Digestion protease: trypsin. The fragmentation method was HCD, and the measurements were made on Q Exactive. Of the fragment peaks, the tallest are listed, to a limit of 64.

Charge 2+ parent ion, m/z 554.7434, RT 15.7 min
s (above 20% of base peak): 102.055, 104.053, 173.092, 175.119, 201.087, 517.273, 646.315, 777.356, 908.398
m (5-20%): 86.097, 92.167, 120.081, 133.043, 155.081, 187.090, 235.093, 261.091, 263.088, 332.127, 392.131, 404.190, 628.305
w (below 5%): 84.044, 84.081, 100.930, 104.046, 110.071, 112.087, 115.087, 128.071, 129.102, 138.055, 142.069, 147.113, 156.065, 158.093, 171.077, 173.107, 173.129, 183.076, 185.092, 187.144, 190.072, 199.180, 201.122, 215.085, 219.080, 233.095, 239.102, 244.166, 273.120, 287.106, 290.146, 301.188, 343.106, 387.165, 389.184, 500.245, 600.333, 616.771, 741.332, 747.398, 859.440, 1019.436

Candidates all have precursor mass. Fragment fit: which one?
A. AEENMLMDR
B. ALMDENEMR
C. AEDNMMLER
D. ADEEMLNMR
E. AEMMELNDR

Selected: E, AEMMELNDR.

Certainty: 0.99
Explained peaks:
84.044 → immonium E-H2O
86.097 → immonium L/I
102.055 → immonium E
104.053 → immonium M
112.087 → immonium R-NH3
158.093 → y1-NH3+
173.092 → a2+
175.119 → y1+
183.076 → b2-H2O+
201.087 → b2+
233.095 → int(EM-CO)
235.093 → int(MM-CO)
261.091 → int(EM)
263.088 → int(MM)
273.120 → y2-NH3+
290.146 → y2+
332.127 → b3+
387.165 → y3-NH3+
389.184 → y6++
392.131 → int(EMM)
404.190 → y3+
500.245 → y4-NH3+
517.273 → y4+
628.305 → y5-H2O+
646.315 → y5+
777.356 → y6+
908.398 → y7+
1019.436 → y8-H2O+